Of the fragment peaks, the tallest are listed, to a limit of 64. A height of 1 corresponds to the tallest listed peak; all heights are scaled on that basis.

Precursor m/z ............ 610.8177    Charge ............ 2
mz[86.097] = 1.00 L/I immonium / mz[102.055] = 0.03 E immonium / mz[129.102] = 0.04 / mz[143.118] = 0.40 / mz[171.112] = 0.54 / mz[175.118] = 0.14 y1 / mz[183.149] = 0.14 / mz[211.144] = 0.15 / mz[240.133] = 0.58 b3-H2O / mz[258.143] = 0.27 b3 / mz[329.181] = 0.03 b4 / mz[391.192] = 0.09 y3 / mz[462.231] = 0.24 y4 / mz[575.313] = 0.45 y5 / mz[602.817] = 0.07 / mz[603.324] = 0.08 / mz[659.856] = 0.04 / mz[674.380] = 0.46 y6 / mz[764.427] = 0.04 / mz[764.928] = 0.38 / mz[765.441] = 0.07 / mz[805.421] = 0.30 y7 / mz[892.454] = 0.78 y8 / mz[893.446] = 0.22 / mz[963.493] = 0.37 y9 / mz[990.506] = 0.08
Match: GSLASMVIASER (confidence 0.99)
PTMs: none
Molecular formula: C50H89N15O18S
Intensity explained: 68%
Bond coverage: 8 of 11
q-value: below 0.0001
From protein: Succinyl-diaminopimelate desuccinylase (dapE, Q88MP5)
Species: Pseudomonas putida
Measured neutral mass: 1219.621 Da

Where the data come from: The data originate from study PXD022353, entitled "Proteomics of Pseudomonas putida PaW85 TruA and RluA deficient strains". The sample was obtained from Pseudomonas putida KT2440. Recorded for this sample: strain: PaW85 (KT2440 isogenic); material: whole cells; genotype: wild type; medium: M9 glucose + casamino acids; time: mid-log phase. The peptides result from digestion with trypsin. Data acquired on LTQ Orbitrap XL.